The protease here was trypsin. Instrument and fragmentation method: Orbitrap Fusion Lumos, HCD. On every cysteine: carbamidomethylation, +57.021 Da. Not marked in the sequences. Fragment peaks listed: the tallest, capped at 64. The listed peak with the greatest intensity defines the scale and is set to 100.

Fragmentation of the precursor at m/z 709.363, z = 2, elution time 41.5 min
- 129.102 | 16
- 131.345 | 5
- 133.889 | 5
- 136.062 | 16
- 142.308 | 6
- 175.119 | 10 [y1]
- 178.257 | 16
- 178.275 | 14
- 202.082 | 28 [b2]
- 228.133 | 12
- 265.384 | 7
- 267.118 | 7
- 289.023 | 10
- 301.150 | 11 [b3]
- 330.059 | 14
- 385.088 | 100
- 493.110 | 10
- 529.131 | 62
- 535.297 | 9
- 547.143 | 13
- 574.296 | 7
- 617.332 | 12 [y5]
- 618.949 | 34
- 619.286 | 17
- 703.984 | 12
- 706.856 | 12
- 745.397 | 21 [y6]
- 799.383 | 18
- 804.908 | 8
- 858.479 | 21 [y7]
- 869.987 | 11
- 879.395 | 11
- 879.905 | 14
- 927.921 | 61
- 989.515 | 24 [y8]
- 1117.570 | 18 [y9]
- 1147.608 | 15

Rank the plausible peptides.
SNVQMLQSNLQR (firm, 99%)

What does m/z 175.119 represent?
The peak at m/z 175.119 is assigned to y1, which represents the last residue (R), charge 1+.

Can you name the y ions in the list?
y1, y5, y6, y7, y8 and y9.

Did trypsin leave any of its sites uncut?
It has none.

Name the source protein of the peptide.
C-type lectin domain family 4 member F (Clec4f, P70194), residues 348 to 359.